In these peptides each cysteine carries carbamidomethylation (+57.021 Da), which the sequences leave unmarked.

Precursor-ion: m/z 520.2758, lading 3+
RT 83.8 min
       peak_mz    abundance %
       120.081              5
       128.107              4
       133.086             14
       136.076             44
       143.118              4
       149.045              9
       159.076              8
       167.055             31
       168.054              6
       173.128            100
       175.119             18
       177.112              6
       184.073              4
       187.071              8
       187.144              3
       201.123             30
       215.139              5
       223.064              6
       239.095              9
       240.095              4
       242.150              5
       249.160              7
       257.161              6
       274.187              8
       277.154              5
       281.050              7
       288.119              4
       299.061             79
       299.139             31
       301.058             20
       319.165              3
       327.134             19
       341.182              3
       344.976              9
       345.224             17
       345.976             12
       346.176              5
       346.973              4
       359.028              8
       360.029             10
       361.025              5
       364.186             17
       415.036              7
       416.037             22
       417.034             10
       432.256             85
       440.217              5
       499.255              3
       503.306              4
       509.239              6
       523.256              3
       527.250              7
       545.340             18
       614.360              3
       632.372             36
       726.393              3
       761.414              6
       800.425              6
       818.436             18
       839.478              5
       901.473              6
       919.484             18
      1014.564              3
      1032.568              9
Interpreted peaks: 175.119 -> y1 +R; 274.187 -> y2 +V; 345.224 -> y3 +A; 432.256 -> y4 +S; 545.340 -> y5 +L; 632.372 -> y6 +S; 761.414 -> y7 +E; 818.436 -> y8 +G; 919.484 -> y9 +T; 1032.568 -> y10 +L; 201.123 -> b2 +SI; 364.186 -> b3 +Y; 527.250 -> b4 +Y; 257.161 -> y2-17; 614.360 -> y6-18; 800.425 -> y8-18; 901.473 -> y9-18; 1014.564 -> y10-18; 346.176 -> b3-18; 509.239 -> b4-18; 173.128 -> a2; 499.255 -> a4; 159.076 -> internal-TG; 187.071 -> internal-GE; 187.144 -> internal-LT-28; 215.139 -> internal-LT; 249.160 -> internal-IY-28; 277.154 -> internal-IY; 288.119 -> internal-TGE; 299.139 -> internal-YY-28; 327.134 -> internal-YY; 440.217 -> internal-IYY; 136.076 -> Imm-Y
Proposed peptides:
- SIYYLTGESLSAVR (99%)
Modifications: none; Elemental formula: C70H111N17O23; Theoretical neutral mass: 1557.8039 Da; Bond coverage: 12 of 13; Protein match: Heat shock protein 90 (A0A0F7SUB3); Taxon: Phaffia rhodozyma; Measured neutral mass: 1557.806 Da; Stretches of unproven order: S1-I2

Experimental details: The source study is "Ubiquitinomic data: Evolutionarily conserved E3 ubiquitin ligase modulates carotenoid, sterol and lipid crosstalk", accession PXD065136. Material from Phaffia rhodozyma was analysed. The sample: strain: CBS 6938; genotype: wild type; material: cells; time: 12 h culture; extract: K-ε-GG ubiquitin remnant peptide enrichment. The protease here was trypsin. Acquired on Q Exactive HF-X with HCD.